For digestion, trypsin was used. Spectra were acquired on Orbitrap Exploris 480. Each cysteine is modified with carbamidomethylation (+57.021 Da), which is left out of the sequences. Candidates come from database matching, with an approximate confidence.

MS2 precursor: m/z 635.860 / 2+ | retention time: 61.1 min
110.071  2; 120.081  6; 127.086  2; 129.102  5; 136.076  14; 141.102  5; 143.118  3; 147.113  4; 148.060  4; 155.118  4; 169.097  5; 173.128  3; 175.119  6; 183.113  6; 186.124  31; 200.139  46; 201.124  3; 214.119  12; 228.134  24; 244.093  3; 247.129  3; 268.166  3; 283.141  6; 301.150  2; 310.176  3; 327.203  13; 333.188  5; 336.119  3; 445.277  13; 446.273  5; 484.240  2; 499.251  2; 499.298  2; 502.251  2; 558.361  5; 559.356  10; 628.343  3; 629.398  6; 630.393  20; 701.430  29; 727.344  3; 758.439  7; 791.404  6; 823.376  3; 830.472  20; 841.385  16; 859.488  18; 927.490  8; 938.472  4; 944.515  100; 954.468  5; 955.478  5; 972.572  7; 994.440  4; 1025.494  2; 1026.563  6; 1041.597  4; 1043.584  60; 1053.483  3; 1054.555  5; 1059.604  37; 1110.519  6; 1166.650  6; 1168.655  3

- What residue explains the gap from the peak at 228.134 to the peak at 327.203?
  The spacing of 99.069 matches valine (V), whose residue mass is 99.068.

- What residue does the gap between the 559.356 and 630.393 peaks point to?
  That is a gap of 71.037, so it matches alanine (A) (residue mass 71.037).

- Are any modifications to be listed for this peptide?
  Negative.

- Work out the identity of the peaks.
  175.12 y1, 333.19 y3, 446.27 y4, 559.36 y5, 630.39 y6, 701.43 y7, 830.47 y8, 944.52 y9, 1043.58 y10, 228.13 b2, 327.20 b3, 927.49 y9-NH3, 1026.56 y10-NH3, 310.18 b3-NH3, 200.14 a2, 173.13 int(LS-CO), 183.11 int(LS-H2O), 186.12 int(VN-CO), 201.12 int(LS), 214.12 int(VN), 244.09 int(NE)

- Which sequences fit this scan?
  NLVNEAALLSAR
Confidence: secure

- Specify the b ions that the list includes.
  b2 and b3.

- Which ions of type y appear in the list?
  y1, y3, y4, y5, y6, y7, y8, y9 and y10.

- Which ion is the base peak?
  Peak m/z 944.515 -> y9: the last 9 residues (NEAALLSAR), charge 1+.

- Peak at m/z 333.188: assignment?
  The identity of the m/z 333.188 peak is y3: the last 3 residues (SAR), charge 1+.